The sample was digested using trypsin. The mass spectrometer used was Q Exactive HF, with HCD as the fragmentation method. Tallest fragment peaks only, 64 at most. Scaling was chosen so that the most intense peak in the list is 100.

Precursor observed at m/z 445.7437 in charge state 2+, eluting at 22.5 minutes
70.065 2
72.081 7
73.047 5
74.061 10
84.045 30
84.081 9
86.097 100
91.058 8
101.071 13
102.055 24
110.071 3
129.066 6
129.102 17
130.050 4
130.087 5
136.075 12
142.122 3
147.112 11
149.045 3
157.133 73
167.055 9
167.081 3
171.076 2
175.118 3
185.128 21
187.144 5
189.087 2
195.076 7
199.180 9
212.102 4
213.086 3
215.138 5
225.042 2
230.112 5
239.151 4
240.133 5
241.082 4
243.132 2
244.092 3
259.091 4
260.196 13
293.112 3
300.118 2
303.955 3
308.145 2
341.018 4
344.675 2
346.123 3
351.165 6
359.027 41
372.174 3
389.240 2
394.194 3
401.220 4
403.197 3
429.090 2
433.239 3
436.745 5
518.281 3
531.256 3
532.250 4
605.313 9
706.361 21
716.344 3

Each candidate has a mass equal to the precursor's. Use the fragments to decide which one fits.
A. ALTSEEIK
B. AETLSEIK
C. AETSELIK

Chosen: A (ALTSEEIK). b and y ion matches: 7 for A, 3 for B and 2 for C.

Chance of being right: 99%
Annotated peaks: y1 +K 147.11 | y2 +I 260.20 | y3 +E 389.24 | y4 +E 518.28 | y5 +S 605.31 | y6 +T 706.36 | b2 +AL 185.13 | y1-H2O 129.10 | y1-NH3 130.09 | y6-H2O²⁺ 344.68 | y7-H2O²⁺ 401.22 | a2 157.13 | TS-H2O internal 171.08 | LT-CO internal 187.14 | TS internal 189.09 | LT internal 215.14 | EE-H2O internal 241.08 | EI internal 243.13 | EE internal 259.09 | SEE internal 346.12 | EEI internal 372.17 | Imm-T 74.06 | Imm-E-H2O 84.05 | Imm-K-NH3 84.08 | Imm-L/I 86.10 | Imm-E 102.06